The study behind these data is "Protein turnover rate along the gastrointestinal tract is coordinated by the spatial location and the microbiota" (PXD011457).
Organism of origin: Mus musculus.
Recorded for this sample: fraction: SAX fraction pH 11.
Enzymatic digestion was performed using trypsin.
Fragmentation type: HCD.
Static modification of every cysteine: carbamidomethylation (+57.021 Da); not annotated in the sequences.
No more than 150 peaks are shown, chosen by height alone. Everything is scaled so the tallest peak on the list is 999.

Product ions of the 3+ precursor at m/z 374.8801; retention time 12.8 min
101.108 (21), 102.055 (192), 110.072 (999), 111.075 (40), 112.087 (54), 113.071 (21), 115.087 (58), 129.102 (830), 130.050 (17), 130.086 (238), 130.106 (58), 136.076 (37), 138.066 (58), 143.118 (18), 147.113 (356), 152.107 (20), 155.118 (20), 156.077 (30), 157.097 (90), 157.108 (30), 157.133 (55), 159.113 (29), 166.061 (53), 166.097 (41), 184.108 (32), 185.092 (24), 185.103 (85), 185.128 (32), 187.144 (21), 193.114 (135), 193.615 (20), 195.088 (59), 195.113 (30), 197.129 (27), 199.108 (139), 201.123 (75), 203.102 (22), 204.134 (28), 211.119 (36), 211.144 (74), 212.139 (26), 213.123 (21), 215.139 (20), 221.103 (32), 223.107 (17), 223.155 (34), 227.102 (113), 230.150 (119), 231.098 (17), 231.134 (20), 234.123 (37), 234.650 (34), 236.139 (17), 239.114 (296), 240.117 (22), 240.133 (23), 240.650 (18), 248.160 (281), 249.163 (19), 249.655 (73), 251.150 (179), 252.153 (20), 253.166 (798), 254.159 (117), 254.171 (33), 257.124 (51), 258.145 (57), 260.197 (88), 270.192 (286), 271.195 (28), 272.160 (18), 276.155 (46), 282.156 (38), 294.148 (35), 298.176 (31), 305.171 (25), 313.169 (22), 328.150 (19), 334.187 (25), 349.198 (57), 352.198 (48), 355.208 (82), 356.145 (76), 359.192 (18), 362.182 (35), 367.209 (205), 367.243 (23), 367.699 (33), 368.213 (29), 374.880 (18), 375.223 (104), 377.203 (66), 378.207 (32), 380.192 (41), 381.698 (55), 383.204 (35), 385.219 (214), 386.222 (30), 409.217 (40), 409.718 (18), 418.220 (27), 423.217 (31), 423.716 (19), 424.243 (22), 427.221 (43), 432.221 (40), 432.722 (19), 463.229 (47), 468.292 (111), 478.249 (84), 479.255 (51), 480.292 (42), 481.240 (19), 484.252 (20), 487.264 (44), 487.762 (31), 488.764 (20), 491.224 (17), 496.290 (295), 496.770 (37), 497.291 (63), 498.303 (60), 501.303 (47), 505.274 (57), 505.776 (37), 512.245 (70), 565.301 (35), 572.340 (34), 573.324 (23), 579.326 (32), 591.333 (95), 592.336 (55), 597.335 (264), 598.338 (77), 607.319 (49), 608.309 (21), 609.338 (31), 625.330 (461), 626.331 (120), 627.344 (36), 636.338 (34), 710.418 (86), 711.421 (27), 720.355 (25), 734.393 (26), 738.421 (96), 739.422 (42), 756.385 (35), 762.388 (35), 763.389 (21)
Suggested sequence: IRPEELHTK
Probability: 99%
Modified residues: none | Elemental formula: C49H83N15O15 | Theoretical neutral mass: 1121.6193 Da | Mass error: -0.7 ppm | Matched intensity: 72% | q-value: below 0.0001 | Protein: Beta-1,3-galactosyltransferase 5 (B3galt5, Q9JI67) | Protein positions: 253-261 | Protein's organism: Mus musculus | Order not fixed by the main ion series: none
Ion assignments:
| m/z | ion |
|---|---|
| 110.072 | imm. H |
| 129.102 | y1-H2O |
| 253.166 | b2-NH3 |
| 625.330 | b5 |
| 147.113 | y1 |
| 239.114 | int(HT) |
| 496.290 | b4 |
| 270.192 | b2 |
| 248.160 | y2 |
| 597.335 | a5 |
| 130.086 | y1-NH3 |
| 385.219 | y3 |
| 367.209 | y3-H2O |
| 102.055 | imm. E |
| 251.150 | int(LH) |
| 199.108 | int(PE-CO) |
| 193.114 | y3(2+) |
| 626.331 | b5 M+1 |
| 230.150 | y2-H2O |
| 254.159 | int(RP) |
| 227.102 | int(PE) |
| 468.292 | a4 |
| 598.338 | a5 M+1 |
| 356.145 | int(PEE) |
| 249.655 | y4(2+) |
| 512.245 | int(RPEE) |
| 497.291 | b4 M+1 |
| 498.303 | y4 |
| 130.106 | y1-H2O M+1 |
| 505.274 | y8(2+) |
| 112.087 | imm. R-NH3 |
| 607.319 | b5-H2O |
| 352.198 | int(LHT) |
| 427.221 | y7(2+) |
| 480.292 | y4-H2O |
| 380.192 | int(ELH) |
| 111.075 | imm. H M+1 |
| 505.776 | y8(2+) M+1 |
| 211.119 | int(HT-CO) |
| 627.344 | y5 |
| 362.182 | int(ELH-H2O) |
| 756.385 | y6 |
| 383.204 | int(RPE) |
| 223.155 | int(LH-CO) |
| 254.171 | b2-NH3 M+1 |
| 184.108 | y3-H2O(2+) |
| 221.103 | int(HT-H2O) |
| 609.338 | y5-H2O |
| 386.222 | y3 M+1 |
| 368.213 | y3-H2O M+1 |
| 271.195 | b2 M+1 |
| 418.220 | y7-H2O(2+) |
| 305.171 | y5-H2O(2+) |
| 334.187 | int(LHT-H2O) |
| 367.243 | b3 |
| 240.133 | b4-NH3(2+) |
| 313.169 | b5(2+) |
| 240.117 | int(HT) M+1 |
| 101.108 | imm. K |
| 608.309 | b5-NH3 |
| 231.134 | y2-NH3 |
| 193.615 | y3(2+) M+1 |
| 252.153 | int(LH) M+1 |
| 481.240 | int(ELHT) |
| 249.163 | y2 M+1 |
| 374.880 | prec(3+) |
| 240.650 | y4-H2O(2+) |